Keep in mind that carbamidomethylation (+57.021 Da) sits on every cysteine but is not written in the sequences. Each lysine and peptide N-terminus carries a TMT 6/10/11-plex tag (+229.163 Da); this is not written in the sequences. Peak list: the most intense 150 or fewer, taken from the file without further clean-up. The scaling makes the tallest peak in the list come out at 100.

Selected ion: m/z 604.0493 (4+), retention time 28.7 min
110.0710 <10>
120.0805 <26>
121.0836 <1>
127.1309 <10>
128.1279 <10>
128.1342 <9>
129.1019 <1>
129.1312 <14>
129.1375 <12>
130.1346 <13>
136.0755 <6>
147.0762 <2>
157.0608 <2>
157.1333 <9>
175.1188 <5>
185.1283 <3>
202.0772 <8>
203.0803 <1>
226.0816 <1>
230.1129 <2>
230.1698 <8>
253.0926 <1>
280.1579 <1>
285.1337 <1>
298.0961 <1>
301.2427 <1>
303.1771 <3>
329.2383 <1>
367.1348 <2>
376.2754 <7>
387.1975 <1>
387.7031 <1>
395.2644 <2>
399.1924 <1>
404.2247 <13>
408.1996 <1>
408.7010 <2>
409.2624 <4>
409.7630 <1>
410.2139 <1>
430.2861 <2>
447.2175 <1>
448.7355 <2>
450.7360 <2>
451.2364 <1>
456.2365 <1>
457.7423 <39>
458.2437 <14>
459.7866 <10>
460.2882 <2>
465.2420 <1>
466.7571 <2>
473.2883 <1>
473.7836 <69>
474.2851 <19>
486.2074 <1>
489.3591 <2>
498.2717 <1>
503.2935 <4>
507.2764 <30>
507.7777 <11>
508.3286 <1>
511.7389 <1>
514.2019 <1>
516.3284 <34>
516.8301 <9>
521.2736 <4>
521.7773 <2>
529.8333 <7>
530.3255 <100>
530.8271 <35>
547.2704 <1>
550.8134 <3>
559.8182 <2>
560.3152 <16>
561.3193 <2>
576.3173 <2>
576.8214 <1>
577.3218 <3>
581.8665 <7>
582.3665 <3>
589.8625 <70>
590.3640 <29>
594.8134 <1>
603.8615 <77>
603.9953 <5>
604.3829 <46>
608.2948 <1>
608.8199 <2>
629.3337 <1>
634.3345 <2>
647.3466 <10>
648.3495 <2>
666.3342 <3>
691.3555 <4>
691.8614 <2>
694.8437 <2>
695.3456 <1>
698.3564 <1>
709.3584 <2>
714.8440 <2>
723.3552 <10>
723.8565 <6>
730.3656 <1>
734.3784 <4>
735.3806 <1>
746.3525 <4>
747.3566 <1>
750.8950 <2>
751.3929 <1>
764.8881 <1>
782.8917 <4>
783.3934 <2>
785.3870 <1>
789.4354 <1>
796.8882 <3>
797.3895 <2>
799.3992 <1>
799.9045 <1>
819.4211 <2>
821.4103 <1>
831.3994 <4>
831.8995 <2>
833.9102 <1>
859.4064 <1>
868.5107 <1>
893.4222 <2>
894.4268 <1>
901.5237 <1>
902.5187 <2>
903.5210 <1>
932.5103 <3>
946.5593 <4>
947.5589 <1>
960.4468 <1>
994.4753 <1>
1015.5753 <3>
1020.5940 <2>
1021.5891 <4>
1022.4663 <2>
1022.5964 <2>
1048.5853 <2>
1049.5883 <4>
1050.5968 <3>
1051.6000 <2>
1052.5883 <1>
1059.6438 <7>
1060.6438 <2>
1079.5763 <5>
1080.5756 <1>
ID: VTM(+15.99)QNLFHDGGFSSSGVTQR
P(correct): 0.99
Molecular formula: C100[13C]4H162N29[15N]O34S
Calculated mass: 2412.1695 Da
Matched intensity: 23%
Bond coverage: 18 of 19
Annotated peaks:
y1 175.12
y2 303.18
y3 404.22
y4 503.29
y5 560.32
y6 647.35
y7 734.38
y8 821.41
b1 329.24
b2 430.29
b3 577.32
b5 819.42
b6 932.51
b7 1079.58
b8²⁺ 608.82
b9²⁺ 666.33
b10²⁺ 694.84
b11²⁺ 723.36
b12²⁺ 796.89
y3-NH3 387.20
y6-H2O 629.33
b6-CH4SO 868.51
b7-CH4SO 1015.58
b11-NH3²⁺ 714.84
b13-H2O²⁺ 831.40
a1 301.24
int. HDGG 367.13
immonium H 110.07
immonium F 120.08
tag ion 230.17
tag reporter 127.13
tag reporter 128.13
tag reporter 128.13
tag reporter 129.13
tag reporter 129.14
tag reporter 130.13
immonium F 13C 121.08
y5 13C 561.32
y6 13C 648.35
b10²⁺ 13C 695.35
b11²⁺ 13C 723.86
y7 13C 735.38
b12²⁺ 13C 797.39
b13-H2O²⁺ 13C 831.90
b7 13C 1080.58

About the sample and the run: Source species: Chryseobacterium sp. P567. Sample conditions: strain: WX1; material: cells; time: 24 h; medium: doxycycline degradation medium. Digestion: trypsin. Measured on Orbitrap Exploris 480 (HCD).